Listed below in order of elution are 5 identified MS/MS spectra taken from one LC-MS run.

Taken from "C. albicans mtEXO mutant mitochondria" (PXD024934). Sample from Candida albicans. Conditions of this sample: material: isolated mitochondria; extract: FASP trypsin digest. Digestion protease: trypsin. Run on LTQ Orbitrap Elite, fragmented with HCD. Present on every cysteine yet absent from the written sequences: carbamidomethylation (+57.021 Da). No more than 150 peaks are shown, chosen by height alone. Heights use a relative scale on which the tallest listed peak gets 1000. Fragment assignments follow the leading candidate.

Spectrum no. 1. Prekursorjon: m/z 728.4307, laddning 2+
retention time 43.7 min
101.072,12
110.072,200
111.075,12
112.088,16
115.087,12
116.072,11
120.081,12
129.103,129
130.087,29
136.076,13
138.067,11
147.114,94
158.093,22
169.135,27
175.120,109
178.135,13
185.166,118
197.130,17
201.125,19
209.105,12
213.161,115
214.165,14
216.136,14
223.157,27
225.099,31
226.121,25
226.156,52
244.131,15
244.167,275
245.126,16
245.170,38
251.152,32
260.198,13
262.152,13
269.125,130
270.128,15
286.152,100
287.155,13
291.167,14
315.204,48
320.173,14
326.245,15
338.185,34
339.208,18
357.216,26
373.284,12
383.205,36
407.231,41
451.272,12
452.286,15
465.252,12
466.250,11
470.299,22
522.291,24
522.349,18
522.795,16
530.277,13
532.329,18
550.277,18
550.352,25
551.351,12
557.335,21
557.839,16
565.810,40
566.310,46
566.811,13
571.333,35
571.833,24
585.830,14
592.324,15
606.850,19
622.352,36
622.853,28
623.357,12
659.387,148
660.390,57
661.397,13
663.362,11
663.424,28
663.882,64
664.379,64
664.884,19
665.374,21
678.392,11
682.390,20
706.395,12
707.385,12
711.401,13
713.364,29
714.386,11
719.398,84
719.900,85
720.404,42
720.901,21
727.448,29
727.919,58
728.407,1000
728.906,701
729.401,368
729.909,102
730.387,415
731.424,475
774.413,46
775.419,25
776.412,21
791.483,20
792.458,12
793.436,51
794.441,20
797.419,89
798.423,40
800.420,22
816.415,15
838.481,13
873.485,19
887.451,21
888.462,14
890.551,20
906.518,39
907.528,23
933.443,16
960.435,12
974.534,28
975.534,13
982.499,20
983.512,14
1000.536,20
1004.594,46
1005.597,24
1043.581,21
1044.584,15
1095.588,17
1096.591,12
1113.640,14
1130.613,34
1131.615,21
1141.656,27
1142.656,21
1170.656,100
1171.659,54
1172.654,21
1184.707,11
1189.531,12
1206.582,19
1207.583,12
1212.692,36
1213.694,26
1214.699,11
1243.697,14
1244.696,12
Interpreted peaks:
mz,ion
147.114,y(1)
244.167,y(2)
315.204,y(3)
566.310,y(5)
665.374,y(6)
793.436,y(7)
906.518,y(8)
1043.581,y(9)
522.291,y(9)++
1130.613,y(10)
565.810,y(10)++
1243.697,y(11)
622.352,y(11)++
213.161,b(2)
326.245,b(3)
663.424,b(6)
791.483,b(7)
890.551,b(8)
1004.594,b(9)
1141.656,b(10)
571.333,b(10)++
1212.692,b(11)
606.850,b(11)++
129.103,y(1)-H2O
130.087,y(1)-NH3
226.156,y(2)-H2O
776.412,y(7)-NH3
532.329,b(5)-H2O
185.166,a(2)
320.173,int ISH-H2O
338.185,int ISH
451.272,int ISHI
101.072,imm. Q
110.072,imm. H
111.075,imm. H iso1
214.165,b(2) iso1
245.170,y(2) iso1
522.795,y(9)++ iso1
571.833,b(10)++ iso1
622.853,y(11)++ iso1
623.357,y(11)++ iso2
794.441,y(7) iso1
907.528,y(8) iso1
1005.597,b(9) iso1
1044.584,y(9) iso1
1131.615,y(10) iso1
1142.656,b(10) iso1
1213.694,b(11) iso1
1214.699,b(11) iso2
1244.696,y(11) iso1
What it could be:
1. LVISHIQVNHAPK	0.99

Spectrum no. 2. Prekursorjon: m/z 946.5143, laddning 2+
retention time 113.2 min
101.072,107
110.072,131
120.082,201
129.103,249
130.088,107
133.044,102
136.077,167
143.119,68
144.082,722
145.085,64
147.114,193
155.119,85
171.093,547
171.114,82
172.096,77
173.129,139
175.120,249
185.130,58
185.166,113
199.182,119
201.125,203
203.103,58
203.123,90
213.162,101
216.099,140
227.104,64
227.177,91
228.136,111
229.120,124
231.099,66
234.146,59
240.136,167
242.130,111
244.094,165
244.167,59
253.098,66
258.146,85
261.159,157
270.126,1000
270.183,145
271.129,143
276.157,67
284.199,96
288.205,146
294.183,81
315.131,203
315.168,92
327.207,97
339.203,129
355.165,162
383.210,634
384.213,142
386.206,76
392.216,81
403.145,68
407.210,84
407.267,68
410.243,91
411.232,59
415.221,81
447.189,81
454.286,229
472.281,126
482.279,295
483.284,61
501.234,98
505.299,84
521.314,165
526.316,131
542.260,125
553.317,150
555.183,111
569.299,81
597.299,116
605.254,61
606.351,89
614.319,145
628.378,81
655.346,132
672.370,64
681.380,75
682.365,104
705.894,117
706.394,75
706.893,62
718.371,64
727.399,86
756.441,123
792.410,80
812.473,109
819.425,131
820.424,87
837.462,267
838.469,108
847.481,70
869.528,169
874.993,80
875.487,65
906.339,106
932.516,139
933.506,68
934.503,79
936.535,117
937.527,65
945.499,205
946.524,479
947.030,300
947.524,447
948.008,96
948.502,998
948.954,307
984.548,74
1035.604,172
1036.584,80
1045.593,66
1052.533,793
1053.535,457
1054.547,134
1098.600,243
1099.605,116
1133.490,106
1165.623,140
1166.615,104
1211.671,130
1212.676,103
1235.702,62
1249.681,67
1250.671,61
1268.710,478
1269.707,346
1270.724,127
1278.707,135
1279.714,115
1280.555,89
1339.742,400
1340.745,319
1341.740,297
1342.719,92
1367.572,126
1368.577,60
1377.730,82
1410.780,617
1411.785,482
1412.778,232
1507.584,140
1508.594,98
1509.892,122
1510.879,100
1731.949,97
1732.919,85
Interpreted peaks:
mz,ion
147.114,y(1)
234.146,y(2)
392.216,y(4)
505.299,y(5)
606.351,y(6)
792.410,y(8)
1052.533,y(10)
1165.623,y(11)
1278.707,y(12)
229.120,b(2)
614.319,b(6)
727.399,b(7)
129.103,y(1)-H2O
130.088,y(1)-NH3
718.371,y(7)-NH3
597.299,b(6)-NH3
201.125,a(2)
136.077,imm. Y
1053.535,y(10) iso1
1054.547,y(10) iso2
1279.714,y(12) iso1
What it could be:
1. LDATNVLIPYGETIGTSK	0.90

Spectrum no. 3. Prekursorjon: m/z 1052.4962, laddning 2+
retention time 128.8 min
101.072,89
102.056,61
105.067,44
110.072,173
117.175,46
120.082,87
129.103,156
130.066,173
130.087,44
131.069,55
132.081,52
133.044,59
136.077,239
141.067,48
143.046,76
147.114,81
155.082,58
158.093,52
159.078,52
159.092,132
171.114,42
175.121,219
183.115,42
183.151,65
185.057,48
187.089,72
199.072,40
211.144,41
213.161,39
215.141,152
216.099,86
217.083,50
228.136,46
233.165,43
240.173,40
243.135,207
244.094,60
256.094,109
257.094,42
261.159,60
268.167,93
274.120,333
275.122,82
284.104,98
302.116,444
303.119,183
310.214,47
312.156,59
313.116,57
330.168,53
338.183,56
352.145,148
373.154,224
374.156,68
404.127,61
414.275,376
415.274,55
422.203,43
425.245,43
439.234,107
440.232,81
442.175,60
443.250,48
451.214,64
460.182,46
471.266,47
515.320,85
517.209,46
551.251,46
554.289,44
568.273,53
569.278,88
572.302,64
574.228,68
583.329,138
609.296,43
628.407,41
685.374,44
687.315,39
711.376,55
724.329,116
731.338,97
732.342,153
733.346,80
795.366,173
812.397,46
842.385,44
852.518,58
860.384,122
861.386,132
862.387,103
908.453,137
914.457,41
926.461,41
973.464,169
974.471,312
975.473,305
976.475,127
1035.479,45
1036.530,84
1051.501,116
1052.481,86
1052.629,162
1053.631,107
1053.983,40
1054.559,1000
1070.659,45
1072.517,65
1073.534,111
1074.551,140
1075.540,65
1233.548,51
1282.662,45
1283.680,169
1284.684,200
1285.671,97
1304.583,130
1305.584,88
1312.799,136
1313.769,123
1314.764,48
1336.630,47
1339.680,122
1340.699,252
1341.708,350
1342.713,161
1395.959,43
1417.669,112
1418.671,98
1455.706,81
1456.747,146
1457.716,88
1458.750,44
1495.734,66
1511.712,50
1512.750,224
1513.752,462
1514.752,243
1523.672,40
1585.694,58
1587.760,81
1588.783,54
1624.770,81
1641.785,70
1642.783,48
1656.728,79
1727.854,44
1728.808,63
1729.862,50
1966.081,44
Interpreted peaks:
mz,ion
175.121,y(1)
583.329,y(5)
1233.548,y(10)
1304.583,y(11)
1417.669,y(12)
1587.760,y(14)
244.094,b(3)
404.127,b(4)
517.209,b(5)
574.228,b(6)
687.315,b(7)
158.093,y(1)-NH3
1512.750,y(13)-H2O
216.099,a(3)
102.056,imm. E
110.072,imm. H
133.044,imm. C(cam)
136.077,imm. Y
1305.584,y(11) iso1
1418.671,y(12) iso1
What it could be:
1. DGACIGIIAYNEEDGTLHR	0.99

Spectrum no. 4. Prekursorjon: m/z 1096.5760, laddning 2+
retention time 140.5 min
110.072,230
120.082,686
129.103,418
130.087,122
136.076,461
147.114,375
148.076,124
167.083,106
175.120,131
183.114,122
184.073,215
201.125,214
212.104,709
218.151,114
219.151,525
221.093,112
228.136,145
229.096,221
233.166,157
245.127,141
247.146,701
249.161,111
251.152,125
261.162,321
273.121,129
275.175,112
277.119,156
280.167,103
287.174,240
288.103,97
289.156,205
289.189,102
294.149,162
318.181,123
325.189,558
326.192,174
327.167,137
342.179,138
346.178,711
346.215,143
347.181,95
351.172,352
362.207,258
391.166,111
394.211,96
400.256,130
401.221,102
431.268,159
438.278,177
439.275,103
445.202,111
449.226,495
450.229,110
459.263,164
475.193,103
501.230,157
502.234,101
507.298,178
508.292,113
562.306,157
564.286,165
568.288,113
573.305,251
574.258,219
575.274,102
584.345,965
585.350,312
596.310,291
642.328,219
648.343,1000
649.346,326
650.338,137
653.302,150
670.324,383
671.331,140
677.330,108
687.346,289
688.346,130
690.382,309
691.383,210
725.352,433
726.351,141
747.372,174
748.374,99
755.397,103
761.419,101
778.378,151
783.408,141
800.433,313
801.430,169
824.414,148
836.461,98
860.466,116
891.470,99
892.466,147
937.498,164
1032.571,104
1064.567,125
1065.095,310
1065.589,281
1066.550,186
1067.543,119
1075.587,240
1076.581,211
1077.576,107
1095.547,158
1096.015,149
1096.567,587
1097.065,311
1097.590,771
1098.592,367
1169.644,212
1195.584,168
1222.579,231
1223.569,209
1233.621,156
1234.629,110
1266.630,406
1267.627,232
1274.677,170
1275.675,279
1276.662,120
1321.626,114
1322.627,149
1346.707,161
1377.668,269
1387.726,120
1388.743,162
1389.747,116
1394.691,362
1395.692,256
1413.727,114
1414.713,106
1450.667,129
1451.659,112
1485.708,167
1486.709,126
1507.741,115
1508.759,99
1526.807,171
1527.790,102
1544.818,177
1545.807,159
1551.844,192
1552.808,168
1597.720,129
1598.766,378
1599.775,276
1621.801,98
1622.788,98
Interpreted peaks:
mz,ion
147.114,y(1)
294.149,y(2)
351.172,y(3)
648.343,y(6)
247.146,b(2)
346.215,b(3)
747.372,b(7)
1544.818,b(14)
129.103,y(1)-H2O
130.087,y(1)-NH3
287.174,y(3)-CH4SO
400.256,y(4)-CH4SO
584.345,y(6)-CH4SO
1169.644,y(11)-CH4SO
1413.727,b(13)-H2O
1526.807,b(14)-H2O
1527.790,b(14)-NH3
219.151,a(2)
362.207,int FTI
459.263,int FTIP
502.234,int PSLGM[Oxidation]
110.072,imm. H
120.082,imm. F
585.350,y(6)-CH4SO iso1
649.346,y(6) iso1
748.374,b(7) iso1
What it could be:
1. FVVTANDVIHSFTIPSLGM[Oxidation]K	0.90
Probably mixed in: GSGAYGVFEVTDDITDICAAK (2+, m/z 1095.01): y(2) 218.151, b(4) 273.121, y(3) 289.189, y(5) 562.306, y(6) 677.330, y(7) 778.378, y(8) 891.470

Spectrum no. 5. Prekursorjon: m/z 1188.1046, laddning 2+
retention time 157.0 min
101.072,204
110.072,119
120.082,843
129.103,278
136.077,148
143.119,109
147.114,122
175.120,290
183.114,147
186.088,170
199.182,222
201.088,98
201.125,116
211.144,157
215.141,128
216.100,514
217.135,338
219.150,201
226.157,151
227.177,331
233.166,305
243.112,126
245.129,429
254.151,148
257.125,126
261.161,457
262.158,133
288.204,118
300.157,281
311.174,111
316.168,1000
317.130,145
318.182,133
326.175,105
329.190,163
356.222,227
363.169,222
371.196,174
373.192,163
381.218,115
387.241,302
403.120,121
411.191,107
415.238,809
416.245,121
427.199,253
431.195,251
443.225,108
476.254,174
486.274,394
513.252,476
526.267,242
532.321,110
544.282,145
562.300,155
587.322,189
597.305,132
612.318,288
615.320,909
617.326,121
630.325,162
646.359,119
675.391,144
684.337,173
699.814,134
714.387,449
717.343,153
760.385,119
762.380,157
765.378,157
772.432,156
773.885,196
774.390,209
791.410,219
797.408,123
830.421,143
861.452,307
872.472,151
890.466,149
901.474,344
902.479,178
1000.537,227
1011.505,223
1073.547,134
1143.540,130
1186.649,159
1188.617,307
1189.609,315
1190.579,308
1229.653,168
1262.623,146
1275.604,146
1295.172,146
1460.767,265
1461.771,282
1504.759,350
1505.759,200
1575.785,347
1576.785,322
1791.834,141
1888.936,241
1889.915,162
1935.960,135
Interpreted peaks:
mz,ion
175.120,y(1)
288.204,y(2)
772.432,y(6)
901.474,y(7)
1000.537,y(8)
1504.759,y(12)
1575.785,y(13)
1888.936,y(16)
227.177,b(2)
356.222,b(3)
544.282,b(5)
526.267,b(5)-H2O
199.182,a(2)
101.072,imm. Q
120.082,imm. F
902.479,y(7) iso1
1505.759,y(12) iso1
1576.785,y(13) iso1
What it could be:
1. ILEMGQQAFEDIVEQNEILR	0.99